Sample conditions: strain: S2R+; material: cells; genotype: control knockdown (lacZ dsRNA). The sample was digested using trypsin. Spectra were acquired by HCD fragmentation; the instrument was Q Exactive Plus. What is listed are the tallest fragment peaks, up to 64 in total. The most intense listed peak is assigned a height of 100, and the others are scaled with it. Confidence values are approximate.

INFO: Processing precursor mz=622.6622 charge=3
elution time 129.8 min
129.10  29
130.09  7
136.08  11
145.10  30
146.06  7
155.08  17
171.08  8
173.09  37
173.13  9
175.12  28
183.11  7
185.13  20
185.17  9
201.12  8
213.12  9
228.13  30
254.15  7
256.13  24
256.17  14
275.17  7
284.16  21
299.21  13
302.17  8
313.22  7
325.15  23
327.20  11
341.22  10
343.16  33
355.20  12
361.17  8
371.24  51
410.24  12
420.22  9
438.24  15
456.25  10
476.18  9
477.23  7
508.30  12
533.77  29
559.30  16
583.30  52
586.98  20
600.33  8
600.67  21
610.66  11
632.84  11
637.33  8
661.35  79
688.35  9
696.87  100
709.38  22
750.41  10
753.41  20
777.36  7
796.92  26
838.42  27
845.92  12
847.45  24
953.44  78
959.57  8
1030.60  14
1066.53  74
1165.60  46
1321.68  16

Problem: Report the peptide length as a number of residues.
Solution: 18 residues long.

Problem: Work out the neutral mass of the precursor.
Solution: Result 1864.965 Da; calc: (m/z − 1.00728) × 3.

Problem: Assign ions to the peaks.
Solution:
mz,ion
175.12,y(1)
371.24,y(3)
508.30,y(4)
709.38,y(6)
838.42,y(7)
953.44,y(8)
477.23,y(8)^2+
1066.53,y(9)
533.77,y(9)^2+
1165.60,y(10)
583.30,y(10)^2+
632.84,y(11)^2+
1321.68,y(12)
661.35,y(12)^2+
696.87,y(13)^2+
753.41,y(14)^2+
796.92,y(15)^2+
847.45,y(16)^2+
173.09,b(2)
361.17,b(4)
688.35,y(13)-NH3^2+
155.08,b(2)-H2O
256.13,b(3)-H2O
343.16,b(4)-H2O
456.25,b(5)-H2O
145.10,a(2)
173.13,internal-SI-CO
183.11,internal-SI-H2O
185.13,internal-IA
201.12,internal-SI
228.13,internal-AGV
256.17,internal-GVV
284.16,internal-TSI-H2O
302.17,internal-TSI
327.20,internal-AGVV
341.22,internal-IAGV

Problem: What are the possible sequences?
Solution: ATTSIAGVVLDESNHPVR
Posterior probability: 99%